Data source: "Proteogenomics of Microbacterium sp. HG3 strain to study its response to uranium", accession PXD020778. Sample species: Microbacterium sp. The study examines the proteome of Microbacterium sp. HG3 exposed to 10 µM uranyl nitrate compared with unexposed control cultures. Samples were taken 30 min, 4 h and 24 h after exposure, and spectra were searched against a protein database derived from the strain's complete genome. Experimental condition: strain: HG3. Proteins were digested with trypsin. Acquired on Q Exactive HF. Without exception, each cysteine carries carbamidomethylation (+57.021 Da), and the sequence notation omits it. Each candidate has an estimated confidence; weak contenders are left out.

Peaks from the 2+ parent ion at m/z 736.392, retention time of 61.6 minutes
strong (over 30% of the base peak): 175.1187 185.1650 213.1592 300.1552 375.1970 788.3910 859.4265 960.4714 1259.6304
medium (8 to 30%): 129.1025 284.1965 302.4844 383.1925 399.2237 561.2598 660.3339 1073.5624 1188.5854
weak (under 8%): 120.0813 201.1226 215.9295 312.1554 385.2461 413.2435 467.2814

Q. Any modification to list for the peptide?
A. Nope.

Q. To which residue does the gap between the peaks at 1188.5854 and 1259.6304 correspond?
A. With a residue mass of 71.0371, alanine (A) matches the gap of 71.0450.

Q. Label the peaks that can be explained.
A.
175.1187	y1
185.1650	a2
213.1592	b2
284.1965	b3
300.1552	internal LAD
375.1970	y3
399.2237	b4
561.2598	y5
660.3339	y6
788.3910	y8
859.4265	y9
960.4714	y10
1073.5624	y11
1188.5854	y12
1259.6304	y13

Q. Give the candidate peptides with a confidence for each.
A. VLADLTAGAVADAER, confident, 99%

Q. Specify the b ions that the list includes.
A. b2, b3 and b4.

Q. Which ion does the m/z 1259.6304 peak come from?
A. The ion observed at m/z 1259.6304 is y13. It represents the last 13 residues (ADLTAGAVADAER), charge 1+.

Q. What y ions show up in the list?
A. y1, y3, y5, y6, y8, y9, y10, y11, y12 and y13.